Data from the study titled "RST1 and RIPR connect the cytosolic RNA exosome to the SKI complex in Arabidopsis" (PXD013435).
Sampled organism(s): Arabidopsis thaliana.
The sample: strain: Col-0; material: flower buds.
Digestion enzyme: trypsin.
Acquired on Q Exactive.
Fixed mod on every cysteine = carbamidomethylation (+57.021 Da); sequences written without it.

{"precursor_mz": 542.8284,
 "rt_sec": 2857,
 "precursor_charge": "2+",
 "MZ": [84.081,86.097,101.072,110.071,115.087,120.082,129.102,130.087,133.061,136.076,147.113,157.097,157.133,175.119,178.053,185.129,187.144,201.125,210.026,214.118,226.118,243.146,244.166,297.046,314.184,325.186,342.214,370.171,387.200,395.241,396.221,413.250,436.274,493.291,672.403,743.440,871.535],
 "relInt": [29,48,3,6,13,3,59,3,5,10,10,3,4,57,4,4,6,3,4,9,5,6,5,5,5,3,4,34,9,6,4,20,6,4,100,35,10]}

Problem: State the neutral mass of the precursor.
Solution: 1083.642 Da = 2 × (m/z − 1.00728).

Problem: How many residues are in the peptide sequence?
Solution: It contains 10 residues.

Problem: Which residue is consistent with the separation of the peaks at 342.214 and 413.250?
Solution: Gap 71.036: alanine (A), residue mass 71.037.

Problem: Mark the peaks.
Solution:
y1	175.119
y6	672.403
y7	743.440
y8	871.535
y8^2	436.274
y9^2	493.291
b2	214.118
b3	342.214
b4	413.250
b3-NH3	325.186
b4-H2O	395.241
b4-NH3	396.221
LS internal	201.125
NK internal	243.146
NKA internal	314.184
imm K-NH3	84.081
imm L/I	86.097

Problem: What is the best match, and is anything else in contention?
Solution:
1) VNKAPLSLSR: high

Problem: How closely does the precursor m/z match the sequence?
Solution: m/z (calc) = 542.8273; error = +2.0 ppm.

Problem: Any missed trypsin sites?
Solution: The enzyme failed to cut after K3, giving a count of 1.

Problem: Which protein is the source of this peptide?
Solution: Large ribosomal subunit protein eL18z (RPL18A, O22254), residues 57 to 66; number of other genes with the same peptide: 9.

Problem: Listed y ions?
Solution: y1, y6, y7, y8 and y9.